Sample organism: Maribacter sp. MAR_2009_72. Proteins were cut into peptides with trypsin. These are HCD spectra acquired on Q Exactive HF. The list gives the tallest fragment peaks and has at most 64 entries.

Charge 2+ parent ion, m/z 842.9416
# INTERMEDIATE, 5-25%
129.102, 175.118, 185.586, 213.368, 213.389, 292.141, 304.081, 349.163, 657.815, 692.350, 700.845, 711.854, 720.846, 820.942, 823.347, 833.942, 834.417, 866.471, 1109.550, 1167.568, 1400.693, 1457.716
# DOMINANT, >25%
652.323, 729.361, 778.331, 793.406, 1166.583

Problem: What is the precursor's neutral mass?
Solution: The value is 1683.869 Da, the product of (m/z − 1.00728) and 2.

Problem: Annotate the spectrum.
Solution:
y(13)++: 729.361
y(10): 1166.583
y(11)++: 652.323
y(14)++: 793.406
y(12)++: 700.845
y(1): 175.118
prec-NH3++: 834.417
y(13)-NH3++: 720.846
y(13): 1457.716
y(12): 1400.693
y(9): 1109.550
y(7): 866.471
internal-GPH: 292.141
prec-H2O++: 833.942
internal-GPHG: 349.163

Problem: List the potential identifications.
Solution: VKGPHGNETTTLFQR (99%)

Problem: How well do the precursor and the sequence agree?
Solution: The expected m/z is 842.9419, making the error -0.4 ppm.

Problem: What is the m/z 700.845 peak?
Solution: For m/z 700.845, the assignment is y(12)++: the last 12 residues (PHGNETTTLFQR), charge 2+.

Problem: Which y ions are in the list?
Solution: y1, y7, y9, y10, y11, y12, y13 and y14.